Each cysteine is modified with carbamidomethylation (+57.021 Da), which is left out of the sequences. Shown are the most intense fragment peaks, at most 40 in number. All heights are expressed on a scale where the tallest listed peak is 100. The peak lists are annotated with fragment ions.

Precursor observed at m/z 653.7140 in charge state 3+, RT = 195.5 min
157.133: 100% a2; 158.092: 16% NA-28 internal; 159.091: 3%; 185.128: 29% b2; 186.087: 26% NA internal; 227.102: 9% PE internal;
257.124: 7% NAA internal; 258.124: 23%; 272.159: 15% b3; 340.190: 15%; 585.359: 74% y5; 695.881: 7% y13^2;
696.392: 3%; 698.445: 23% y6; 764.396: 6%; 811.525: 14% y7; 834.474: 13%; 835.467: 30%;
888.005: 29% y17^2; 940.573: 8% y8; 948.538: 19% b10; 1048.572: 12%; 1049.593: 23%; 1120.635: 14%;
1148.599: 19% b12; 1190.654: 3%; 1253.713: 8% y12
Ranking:
#1 AISIALHGNAAEILPELVK	0.99
Chemical formula: C89H151N23O26
Calculated mass: 1958.1201 Da
Precursor error: +0.1 ppm
Matched intensity: 74%
Bonds covered: 9 of 18
Protein's organism: Pseudomonas putida
Observed mass: 1958.120 Da

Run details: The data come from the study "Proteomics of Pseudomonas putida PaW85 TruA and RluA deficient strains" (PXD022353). Sample origin: Pseudomonas putida KT2440. Experimental condition: strain: PaW85 (KT2440 isogenic); material: whole cells; genotype: wild type; medium: M9 glucose + casamino acids; time: mid-log phase. Peptides were produced with trypsin as the protease. MS/MS acquired on LTQ Orbitrap XL.